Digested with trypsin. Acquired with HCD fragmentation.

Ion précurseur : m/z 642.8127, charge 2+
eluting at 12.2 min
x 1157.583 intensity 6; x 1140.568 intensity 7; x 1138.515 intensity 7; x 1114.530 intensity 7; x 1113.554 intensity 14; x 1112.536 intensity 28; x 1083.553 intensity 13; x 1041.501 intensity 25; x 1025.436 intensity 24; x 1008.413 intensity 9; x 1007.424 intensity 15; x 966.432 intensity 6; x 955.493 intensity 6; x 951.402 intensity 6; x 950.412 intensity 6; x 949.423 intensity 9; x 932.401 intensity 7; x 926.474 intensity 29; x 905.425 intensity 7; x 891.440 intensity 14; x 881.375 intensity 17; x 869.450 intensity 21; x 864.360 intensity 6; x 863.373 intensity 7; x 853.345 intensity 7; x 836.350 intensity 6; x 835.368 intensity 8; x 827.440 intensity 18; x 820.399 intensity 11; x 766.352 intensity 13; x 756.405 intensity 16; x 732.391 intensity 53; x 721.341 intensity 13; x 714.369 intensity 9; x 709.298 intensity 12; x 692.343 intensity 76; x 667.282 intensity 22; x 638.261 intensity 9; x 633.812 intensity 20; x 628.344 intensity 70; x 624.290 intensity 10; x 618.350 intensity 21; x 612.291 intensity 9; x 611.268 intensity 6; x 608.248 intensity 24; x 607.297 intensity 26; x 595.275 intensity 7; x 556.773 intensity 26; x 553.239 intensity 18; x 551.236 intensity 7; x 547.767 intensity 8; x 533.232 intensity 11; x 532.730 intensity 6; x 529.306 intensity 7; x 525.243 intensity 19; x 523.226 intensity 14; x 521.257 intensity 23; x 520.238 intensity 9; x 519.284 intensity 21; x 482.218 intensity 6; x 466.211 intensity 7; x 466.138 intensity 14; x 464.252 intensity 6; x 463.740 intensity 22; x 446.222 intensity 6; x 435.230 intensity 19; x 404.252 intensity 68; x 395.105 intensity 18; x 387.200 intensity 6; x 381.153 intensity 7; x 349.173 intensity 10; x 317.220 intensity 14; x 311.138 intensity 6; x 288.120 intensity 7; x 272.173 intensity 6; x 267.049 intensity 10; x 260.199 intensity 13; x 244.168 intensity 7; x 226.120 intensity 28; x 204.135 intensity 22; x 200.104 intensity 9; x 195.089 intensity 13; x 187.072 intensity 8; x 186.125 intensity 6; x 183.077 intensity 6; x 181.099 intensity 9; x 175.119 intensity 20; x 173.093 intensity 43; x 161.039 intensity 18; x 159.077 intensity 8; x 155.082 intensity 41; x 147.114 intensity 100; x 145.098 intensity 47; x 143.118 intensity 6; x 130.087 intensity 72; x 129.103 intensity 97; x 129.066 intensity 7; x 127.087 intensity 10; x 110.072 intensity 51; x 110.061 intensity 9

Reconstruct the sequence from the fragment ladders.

Charge 2+ and m/z 642.8127 put the neutral mass of the precursor at 1283.611 Da.

Beginning at water plus a proton (19.018), read the y ions from the C-terminus:
y1 147.114: +128.096 = K
y2 260.199: +113.085 = L/I
y3 317.220: +57.021 = G
y4 404.252: +87.032 = S
y5 519.284: +115.032 = D
y6 618.350: +99.066 = V
y7 732.391: +114.041 = N
y8 869.450: +137.059 = H
y9 926.474: +57.024 = G
y10 1041.501: +115.027 = D
y11 1112.536: +71.035 = A
The last y ion falls 172.08 short of MH+, which corresponds to a gap that could be A + T

The b ladder begins at 1.007 (a proton) and is read from the N-terminus:
b2 173.093: +172.086 = a gap that could be A + T
b? 553.239: +380.146 = an unread stretch
b? 667.282: +114.043 = N
b? 766.352: +99.070 = V
b? 881.375: +115.023 = D
b? 1025.436: +144.061 = a gap that could be G + S
b? 1138.515: +113.079 = L/I
Whole peptide (MH+, less water) minus the last b ion: 128.09 = K

That gives [gap 172.086]ADGHNVDSGLK; these steps do not settle the rest. L is written for L/I.

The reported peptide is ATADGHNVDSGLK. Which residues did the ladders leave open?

The gap of 172.086 is AT, calculated 172.085.
Its calculated mass is 1283.611 Da, and the precursor gives 1283.611.

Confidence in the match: 99%
Peak labels: 110.07: imm H; 129.10: y1-H2O; 130.09: y1-NH3; 145.10: a2; 147.11: y1; 155.08: b2-H2O; 173.09: b2; 195.09: internal GH; 226.12: b3-H2O; 260.20: y2; 288.12: internal TAD; 317.22: y3; 381.15: internal ADGH; 404.25: y4; 435.23: y8++; 463.74: y9++; 519.28: y5; 521.26: y10++; 525.24: a6; 547.77: y11-H2O++; 553.24: b6; 556.77: y11++; 607.30: y12++; 618.35: y6; 633.81: precursor-H2O++; 667.28: b7; 732.39: y7; 766.35: b8; 863.37: b9-H2O; 864.36: b9-NH3; 869.45: y8; 881.38: b9; 926.47: y9; 1007.42: b11-H2O; 1008.41: b11-NH3; 1025.44: b11; 1041.50: y10; 1112.54: y11; 1138.52: b12
Another precursor seems to contribute: DAM[Oxidation]NNLGSDSDK/2 at m/z 641.76, with 187.07: b2; 349.17: y3; 551.24: y5; 721.34: y7; 949.42: y9